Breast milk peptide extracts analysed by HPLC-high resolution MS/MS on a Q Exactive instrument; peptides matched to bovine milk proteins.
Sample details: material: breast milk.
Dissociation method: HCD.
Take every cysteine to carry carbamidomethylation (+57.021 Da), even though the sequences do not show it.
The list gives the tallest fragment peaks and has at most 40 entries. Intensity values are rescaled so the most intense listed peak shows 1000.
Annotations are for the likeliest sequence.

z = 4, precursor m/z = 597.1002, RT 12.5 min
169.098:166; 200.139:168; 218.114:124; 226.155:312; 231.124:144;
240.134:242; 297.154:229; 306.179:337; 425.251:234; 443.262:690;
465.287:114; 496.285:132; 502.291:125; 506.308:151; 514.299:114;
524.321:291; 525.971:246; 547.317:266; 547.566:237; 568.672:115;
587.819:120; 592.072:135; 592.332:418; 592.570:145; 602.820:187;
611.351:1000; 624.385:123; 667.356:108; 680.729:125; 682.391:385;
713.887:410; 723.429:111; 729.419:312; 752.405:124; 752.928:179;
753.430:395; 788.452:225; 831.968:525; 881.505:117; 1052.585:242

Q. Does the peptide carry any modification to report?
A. No, none.

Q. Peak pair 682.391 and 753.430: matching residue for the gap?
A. A gap of 71.039 fits alanine (A), residue mass 71.037.

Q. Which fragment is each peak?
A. 218.11 [y(2)], 443.26 [y(4)], 514.30 [y(5)], 611.35 [y(6)], 306.18 [y(6)^2], 682.39 [y(7)], 753.43 [y(8)], 831.97 [y(17)^2], 729.42 [y(22)^3], 547.32 [y(22)^4], 200.14 [b(2)], 496.29 [b(5)], 624.39 [b(6)], 752.93 [b(15)^2], 502.29 [b(15)^3], 568.67 [b(17)^3], 680.73 [b(21)^3], 723.43 [b(22)^3], 425.25 [y(4)-H2O], 240.13 [b(5)-NH3^2], 169.10 [AP internal], 226.16 [PK internal], 297.15 [PAQ internal], 524.32 [PAQKV internal], 547.57 [y(22)^4+i]

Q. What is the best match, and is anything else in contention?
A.
- KAPAQKVPAQKATGQKAAPAPKAQ - very high